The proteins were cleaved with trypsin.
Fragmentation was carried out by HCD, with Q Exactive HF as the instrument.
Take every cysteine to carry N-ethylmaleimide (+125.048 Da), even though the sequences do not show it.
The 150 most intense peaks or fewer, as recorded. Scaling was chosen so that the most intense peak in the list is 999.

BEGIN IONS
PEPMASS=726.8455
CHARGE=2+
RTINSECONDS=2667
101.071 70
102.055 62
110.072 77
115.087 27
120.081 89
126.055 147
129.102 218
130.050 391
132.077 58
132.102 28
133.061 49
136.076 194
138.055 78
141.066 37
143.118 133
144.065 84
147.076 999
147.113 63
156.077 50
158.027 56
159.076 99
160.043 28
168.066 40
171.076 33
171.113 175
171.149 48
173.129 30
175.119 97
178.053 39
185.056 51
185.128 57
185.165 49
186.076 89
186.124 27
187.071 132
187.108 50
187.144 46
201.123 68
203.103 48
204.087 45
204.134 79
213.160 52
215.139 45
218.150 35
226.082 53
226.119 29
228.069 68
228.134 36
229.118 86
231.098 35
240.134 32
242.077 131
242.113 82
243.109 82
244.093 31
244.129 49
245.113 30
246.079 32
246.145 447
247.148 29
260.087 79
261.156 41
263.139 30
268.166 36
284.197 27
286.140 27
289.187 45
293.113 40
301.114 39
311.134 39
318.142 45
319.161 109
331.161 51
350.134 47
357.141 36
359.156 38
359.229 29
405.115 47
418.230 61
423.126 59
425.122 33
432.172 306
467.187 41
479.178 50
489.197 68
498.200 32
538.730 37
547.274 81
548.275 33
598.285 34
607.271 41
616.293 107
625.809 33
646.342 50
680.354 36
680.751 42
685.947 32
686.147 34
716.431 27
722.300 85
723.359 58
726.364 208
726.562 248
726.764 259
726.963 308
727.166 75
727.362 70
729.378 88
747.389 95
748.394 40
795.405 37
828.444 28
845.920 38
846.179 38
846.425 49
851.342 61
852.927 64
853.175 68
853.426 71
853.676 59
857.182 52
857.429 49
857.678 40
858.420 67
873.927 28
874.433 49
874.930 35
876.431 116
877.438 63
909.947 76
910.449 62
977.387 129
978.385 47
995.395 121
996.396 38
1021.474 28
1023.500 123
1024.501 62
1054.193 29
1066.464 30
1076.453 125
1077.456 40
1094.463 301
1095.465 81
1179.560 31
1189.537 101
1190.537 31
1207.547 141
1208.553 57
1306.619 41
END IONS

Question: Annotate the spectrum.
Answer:
Imm-Q: 101.07
Imm-E: 102.06
y1-NH3: 130.05
Imm-Y: 136.08
y1: 147.08
a2: 159.08
int. VL-CO: 185.17
b2: 187.07
int. SV: 187.11
int. VL: 213.16
y2-H2O: 228.13
y2-NH3: 229.12
int. KD: 244.13
y2: 246.15
y2 iso1: 247.15
int. YE: 293.11
b3: 350.13
y3: 359.23
b4: 479.18
b9-H2O²⁺: 489.20
b9²⁺: 498.20
b10-H2O²⁺: 538.73
b5: 607.27
b6: 722.30
y8: 846.43
b7: 851.34
b9-H2O: 977.39
b9-H2O iso1: 978.39
b9: 995.40
b9 iso1: 996.40
a10: 1066.46
b10-H2O: 1076.45
b10-H2O iso1: 1077.46
b10: 1094.46
b10 iso1: 1095.47
a11: 1179.56
b11-H2O: 1189.54
b11-H2O iso1: 1190.54
b11: 1207.55
b11 iso1: 1208.55
b12: 1306.62

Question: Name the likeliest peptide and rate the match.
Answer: DAYEKDEGSVLVQ
Match confidence: 0.99

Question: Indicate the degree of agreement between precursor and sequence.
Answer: -1.1 ppm, based on a calculated m/z of 726.8463.